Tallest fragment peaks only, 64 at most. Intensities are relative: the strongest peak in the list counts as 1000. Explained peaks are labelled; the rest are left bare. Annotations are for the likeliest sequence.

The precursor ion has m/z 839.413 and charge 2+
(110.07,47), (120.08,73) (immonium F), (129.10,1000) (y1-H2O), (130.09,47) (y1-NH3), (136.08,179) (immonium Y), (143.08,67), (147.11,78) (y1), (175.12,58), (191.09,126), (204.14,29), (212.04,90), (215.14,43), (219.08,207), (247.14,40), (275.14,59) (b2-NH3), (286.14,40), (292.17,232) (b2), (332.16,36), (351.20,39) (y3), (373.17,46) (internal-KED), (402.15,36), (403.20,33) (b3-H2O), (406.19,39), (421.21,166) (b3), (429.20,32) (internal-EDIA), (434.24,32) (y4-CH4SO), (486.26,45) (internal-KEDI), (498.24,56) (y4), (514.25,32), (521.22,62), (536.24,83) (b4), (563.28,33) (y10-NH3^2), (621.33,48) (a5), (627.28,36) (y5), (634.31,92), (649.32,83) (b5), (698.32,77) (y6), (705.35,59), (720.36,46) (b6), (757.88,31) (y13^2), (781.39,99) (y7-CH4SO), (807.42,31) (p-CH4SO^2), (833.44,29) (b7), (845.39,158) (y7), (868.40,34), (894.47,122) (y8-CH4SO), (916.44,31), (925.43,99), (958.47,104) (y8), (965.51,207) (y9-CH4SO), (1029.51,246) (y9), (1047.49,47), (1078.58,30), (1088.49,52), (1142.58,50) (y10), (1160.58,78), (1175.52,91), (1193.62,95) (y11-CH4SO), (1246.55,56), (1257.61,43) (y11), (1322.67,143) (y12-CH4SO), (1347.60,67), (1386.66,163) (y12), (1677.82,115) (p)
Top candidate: YKEDIALFAEM[Oxidation]GFK, 99%
Share of listed intensity explained: 71% | Cleavages seen: 12 of 13 | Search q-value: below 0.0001 | From protein: Aryl-phospho-beta-D-glucosidase BglH (bglH, P40740)

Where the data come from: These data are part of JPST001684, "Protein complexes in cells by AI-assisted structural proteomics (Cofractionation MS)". The sample was sourced from Bacillus subtilis subsp. subtilis str. 168. Experimental condition: strain: 168. Proteolysis: trypsin. Spectra were acquired on Q Exactive.